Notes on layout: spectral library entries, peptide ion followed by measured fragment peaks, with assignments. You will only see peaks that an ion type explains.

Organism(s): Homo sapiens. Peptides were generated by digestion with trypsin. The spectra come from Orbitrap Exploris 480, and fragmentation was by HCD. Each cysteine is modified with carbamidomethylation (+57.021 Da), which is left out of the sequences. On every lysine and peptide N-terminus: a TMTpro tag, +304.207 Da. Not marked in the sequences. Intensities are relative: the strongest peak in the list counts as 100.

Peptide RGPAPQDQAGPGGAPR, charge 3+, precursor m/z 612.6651
m/z = 112.087 | intensity = 21.1 | id = immonium R-17
m/z = 155.082 | intensity = 12.8 | id = GP internal
m/z = 158.092 | intensity = 15.0 | id = y1-17
m/z = 175.119 | intensity = 33.4 | id = y1
m/z = 212.103 | intensity = 12.5 | id = GPG internal
m/z = 226.119 | intensity = 21.5 | id = PQ internal
m/z = 255.145 | intensity = 89.9 | id = y2-17
m/z = 272.172 | intensity = 29.9 | id = y2
m/z = 277.656 | intensity = 15.5 | id = y6^2+
m/z = 283.140 | intensity = 11.3 | id = AGPG internal
m/z = 299.685 | intensity = 9.5 | id = b3-17^2+
m/z = 305.214 | intensity = 12.4 | id = intact tag
m/z = 341.146 | intensity = 23.3 | id = PQD internal
m/z = 400.230 | intensity = 9.9 | id = y4
m/z = 457.252 | intensity = 19.7 | id = y5
m/z = 501.310 | intensity = 30.5 | id = b2-17
m/z = 513.786 | intensity = 82.9 | id = b7^2+
m/z = 554.305 | intensity = 35.3 | id = y6
m/z = 575.784 | intensity = 11.4 | id = y12^2+
m/z = 577.815 | intensity = 31.0 | id = b8^2+
m/z = 594.301 | intensity = 11.8 | id = y7-17
m/z = 641.845 | intensity = 36.0 | id = b10^2+
m/z = 669.400 | intensity = 53.2 | id = b4-17
m/z = 682.364 | intensity = 47.5 | id = y8
m/z = 718.882 | intensity = 9.7 | id = b12^2+
m/z = 747.393 | intensity = 25.4 | id = b13^2+
m/z = 793.395 | intensity = 30.7 | id = y9-17
m/z = 810.422 | intensity = 100.0 | id = y9
m/z = 925.449 | intensity = 29.8 | id = y10
m/z = 1026.567 | intensity = 12.3 | id = b7
m/z = 1036.484 | intensity = 8.6 | id = y11-17
m/z = 1053.506 | intensity = 10.7 | id = y11
m/z = 1150.561 | intensity = 43.3 | id = y12
m/z = 1318.652 | intensity = 14.1 | id = y14
m/z = 1375.672 | intensity = 31.6 | id = y15
Confidence in the match: 0.99

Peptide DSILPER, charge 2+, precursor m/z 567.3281
m/z = 112.087 | intensity = 16.3 | id = immonium R-17
m/z = 157.108 | intensity = 4.2 | id = y1-18
m/z = 158.092 | intensity = 23.8 | id = y1-17
m/z = 175.119 | intensity = 100.0 | id = y1
m/z = 305.214 | intensity = 14.4 | id = intact tag
m/z = 384.188 | intensity = 39.4 | id = y3-17
m/z = 401.214 | intensity = 19.5 | id = y3
m/z = 420.241 | intensity = 13.8 | id = b1
m/z = 497.271 | intensity = 6.2 | id = y4-17
m/z = 507.273 | intensity = 20.2 | id = b2
m/z = 514.297 | intensity = 5.6 | id = y4
m/z = 592.363 | intensity = 11.4 | id = a3
m/z = 620.357 | intensity = 30.5 | id = b3
m/z = 627.382 | intensity = 3.9 | id = y5
m/z = 705.448 | intensity = 4.4 | id = a4
m/z = 714.414 | intensity = 68.9 | id = y6
m/z = 733.441 | intensity = 18.6 | id = b4
Confidence in the match: 0.98

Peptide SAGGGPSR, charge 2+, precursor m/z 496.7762
m/z = 112.087 | intensity = 19.7 | id = immonium R-17
m/z = 158.092 | intensity = 28.9 | id = y1-17
m/z = 175.119 | intensity = 100.0 | id = y1
m/z = 305.215 | intensity = 13.1 | id = intact tag
m/z = 342.178 | intensity = 25.8 | id = y3-17
m/z = 359.204 | intensity = 8.0 | id = y3
m/z = 392.247 | intensity = 7.5 | id = b1
m/z = 399.198 | intensity = 13.1 | id = y4-17
m/z = 416.225 | intensity = 9.4 | id = y4
m/z = 463.284 | intensity = 6.7 | id = b2
m/z = 473.247 | intensity = 7.1 | id = y5
m/z = 487.769 | intensity = 9.6 | id = precursor-18^2+
m/z = 513.243 | intensity = 10.9 | id = y6-17
m/z = 520.306 | intensity = 8.5 | id = b3
m/z = 577.327 | intensity = 12.1 | id = b4
m/z = 584.281 | intensity = 8.3 | id = y7-17
m/z = 601.307 | intensity = 10.2 | id = y7
m/z = 634.348 | intensity = 55.2 | id = b5
Confidence in the match: 0.95

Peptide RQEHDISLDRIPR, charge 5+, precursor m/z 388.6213
m/z = 110.071 | intensity = 100.0 | id = immonium H
m/z = 112.087 | intensity = 15.1 | id = immonium R-17
m/z = 158.092 | intensity = 8.7 | id = y1-17
m/z = 173.128 | intensity = 33.6 | id = IS-28 internal
m/z = 175.119 | intensity = 39.6 | id = y1
m/z = 201.123 | intensity = 44.0 | id = IS internal
m/z = 255.145 | intensity = 12.8 | id = y2-17
m/z = 271.182 | intensity = 38.4 | id = y4^2+
m/z = 272.172 | intensity = 25.8 | id = y2
m/z = 285.830 | intensity = 17.8 | id = b4^3+
m/z = 295.191 | intensity = 5.5 | id = b2^2+
m/z = 305.214 | intensity = 70.1 | id = intact tag
m/z = 324.172 | intensity = 21.4 | id = b5^3+
m/z = 328.695 | intensity = 7.6 | id = y5^2+
m/z = 359.712 | intensity = 46.5 | id = b3^2+
m/z = 385.237 | intensity = 13.9 | id = y6^2+
m/z = 385.256 | intensity = 9.9 | id = y3
m/z = 420.241 | intensity = 5.0 | id = y7-17^2+
m/z = 428.241 | intensity = 31.0 | id = b4^2+
m/z = 428.754 | intensity = 80.8 | id = y7^2+
m/z = 472.251 | intensity = 11.5 | id = SLDR internal
m/z = 476.288 | intensity = 4.4 | id = y8-18^2+
m/z = 485.295 | intensity = 30.3 | id = y8^2+
m/z = 485.755 | intensity = 50.9 | id = b5^2+
m/z = 524.330 | intensity = 6.1 | id = y4-17
m/z = 534.299 | intensity = 4.8 | id = y9-17^2+
m/z = 542.808 | intensity = 17.0 | id = y9^2+
m/z = 639.357 | intensity = 25.4 | id = y5-17
m/z = 752.441 | intensity = 5.1 | id = y6-17
m/z = 839.473 | intensity = 11.3 | id = y7-17
Confidence in the match: 0.99

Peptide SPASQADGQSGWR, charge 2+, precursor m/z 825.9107
m/z = 158.092 | intensity = 6.3 | id = y1-17
m/z = 159.092 | intensity = 8.3 | id = immonium W
m/z = 175.119 | intensity = 18.4 | id = y1
m/z = 305.215 | intensity = 22.5 | id = intact tag
m/z = 344.171 | intensity = 4.3 | id = y2-17
m/z = 364.251 | intensity = 10.0 | id = a1
m/z = 384.188 | intensity = 3.6 | id = PASQ internal
m/z = 392.246 | intensity = 33.9 | id = b1
m/z = 418.220 | intensity = 4.1 | id = y3
m/z = 488.225 | intensity = 3.7 | id = y4-17
m/z = 505.251 | intensity = 4.4 | id = y4
m/z = 560.336 | intensity = 6.1 | id = b3
m/z = 570.252 | intensity = 3.9 | id = PASQAD internal
m/z = 647.367 | intensity = 3.6 | id = b4
m/z = 672.319 | intensity = 4.5 | id = y6-18
m/z = 690.332 | intensity = 100.0 | id = y6
m/z = 775.427 | intensity = 4.0 | id = b5
m/z = 805.361 | intensity = 4.9 | id = y7
m/z = 816.906 | intensity = 3.3 | id = precursor-18^2+
m/z = 876.396 | intensity = 3.4 | id = y8
m/z = 961.492 | intensity = 7.0 | id = b7
m/z = 1004.457 | intensity = 5.0 | id = y9
m/z = 1091.488 | intensity = 5.5 | id = y10
m/z = 1259.575 | intensity = 25.3 | id = y12
Confidence in the match: 0.99